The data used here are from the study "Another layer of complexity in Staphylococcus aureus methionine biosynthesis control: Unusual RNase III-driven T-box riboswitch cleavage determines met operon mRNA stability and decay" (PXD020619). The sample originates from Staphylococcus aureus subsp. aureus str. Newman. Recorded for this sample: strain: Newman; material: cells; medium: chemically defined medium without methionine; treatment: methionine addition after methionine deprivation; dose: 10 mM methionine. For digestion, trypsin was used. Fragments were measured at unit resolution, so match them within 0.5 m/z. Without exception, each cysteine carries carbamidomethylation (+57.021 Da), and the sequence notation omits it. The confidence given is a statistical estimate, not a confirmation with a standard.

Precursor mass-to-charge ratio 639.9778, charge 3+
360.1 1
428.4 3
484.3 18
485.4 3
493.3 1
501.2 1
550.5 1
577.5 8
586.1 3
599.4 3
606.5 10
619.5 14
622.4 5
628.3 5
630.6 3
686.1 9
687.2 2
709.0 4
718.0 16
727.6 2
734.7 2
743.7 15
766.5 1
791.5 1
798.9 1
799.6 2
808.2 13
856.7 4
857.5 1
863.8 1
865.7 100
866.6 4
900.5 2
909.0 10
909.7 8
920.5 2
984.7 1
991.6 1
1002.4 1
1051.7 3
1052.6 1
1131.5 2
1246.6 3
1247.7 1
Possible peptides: {"TSDEDAEWEKKDPLVR": 0.99}
Mods: none
Elemental formula: C82H128N22O31
Monoisotopic mass: 1916.9116 Da
Explained intensity: 77%
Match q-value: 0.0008
Protein match: Pyruvate dehydrogenase E1 component subunit alpha (pdhA, P60089)
Residues whose order the peaks leave open: W8-K11, P13-R16
Fragment matches:
ion	m/z
y4	484.3
y4 iso1	485.4
y14(3+) or y9-NH3(2+)	577.5
y9(2+)	586.1
y5	599.4
y15(3+)	606.5
b6	619.5
y11(2+)	686.1
b12-H2O(2+)	709.0
b12(2+)	718.0
y12(2+)	743.7
y13(2+)	808.2
y14(2+)	865.7
y15(2+)	909.0